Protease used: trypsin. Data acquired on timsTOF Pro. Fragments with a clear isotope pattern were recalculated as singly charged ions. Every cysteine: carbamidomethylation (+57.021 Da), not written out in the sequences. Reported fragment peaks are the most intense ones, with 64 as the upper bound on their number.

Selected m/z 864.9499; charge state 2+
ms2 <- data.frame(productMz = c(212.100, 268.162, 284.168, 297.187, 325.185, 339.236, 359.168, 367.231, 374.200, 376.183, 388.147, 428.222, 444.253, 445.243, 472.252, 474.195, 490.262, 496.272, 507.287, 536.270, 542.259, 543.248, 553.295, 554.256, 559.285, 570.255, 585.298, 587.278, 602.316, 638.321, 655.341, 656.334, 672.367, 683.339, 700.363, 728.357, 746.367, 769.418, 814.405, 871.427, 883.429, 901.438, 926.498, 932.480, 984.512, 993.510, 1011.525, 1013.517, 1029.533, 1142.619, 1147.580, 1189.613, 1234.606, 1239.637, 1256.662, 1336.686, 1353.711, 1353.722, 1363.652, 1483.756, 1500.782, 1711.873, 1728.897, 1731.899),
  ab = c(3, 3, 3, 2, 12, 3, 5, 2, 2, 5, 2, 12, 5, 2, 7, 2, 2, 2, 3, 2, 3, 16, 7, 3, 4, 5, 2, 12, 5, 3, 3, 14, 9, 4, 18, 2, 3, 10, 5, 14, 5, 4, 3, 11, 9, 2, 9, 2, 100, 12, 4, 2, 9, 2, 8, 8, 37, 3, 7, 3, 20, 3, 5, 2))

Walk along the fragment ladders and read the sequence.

Precursor: m/z 864.9499; charge: 2+; neutral mass: 1727.885 Da.

Beginning at water plus a proton (19.018), read the y ions from the C-terminus:
y2 284.168: +265.150 = perhaps H + K (order unknown)
y4 428.222: +144.054 = perhaps G + S (order unknown)
y5 543.248: +115.026 = D
y6 656.334: +113.086 = L/I
y7 769.418: +113.084 = L/I
y8 932.480: +163.062 = Y
y9 1029.533: +97.053 = P
y10 1142.619: +113.086 = L/I
y11 1256.662: +114.043 = N
y12 1353.722: +97.060 = P
y13 1500.782: +147.060 = F
MH+ exceeds the last y ion by 228.11, corresponding to perhaps D + L/I, or E + V, or M + P (order unknown)

b series, N-terminal residue first, counted from a proton (1.007):
b? 376.183: +375.176 = an unassigned stretch
b? 587.278: +211.095 = perhaps N + P (order unknown)
b? 700.363: +113.085 = L/I

That gives [gap 228.11]FPNLPYLLD[gap 144.054][gap 265.150]; these steps do not settle the rest. I and L are not distinguished.

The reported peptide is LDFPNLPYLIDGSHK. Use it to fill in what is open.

The gap of 228.11 is LD, calculated 228.111.
The gap of 144.054 is GS, calculated 144.053.
The gap of 265.150 is HK, calculated 265.154.
Calculated mass 1727.888 Da; observed 1727.885 Da.

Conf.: 0.99
Peaks accounted for: y9 = 1029.533, y13 = 1500.782, b6 = 700.363, y5 = 543.248, y6 = 656.334, b5 = 587.278, y10 = 1142.619, internal PNL = 325.185, y4 = 428.222, y8 = 932.480, y7 = 769.418, y9-H2O = 1011.525, a6 = 672.367, y11 = 1256.662, y12-NH3 = 1336.686, internal FPNL = 472.252, b5-NH3 = 570.255, b3 = 376.183, p = 1728.897, internal FPN = 359.168, internal PYLID = 602.316, b6-NH3 = 683.339, a5 = 559.285, y12 = 1353.722, y6-H2O = 638.321, y2 = 284.168, y13-NH3 = 1483.756, y11-NH3 = 1239.637, internal PNLPY = 585.298, internal DFPN = 474.195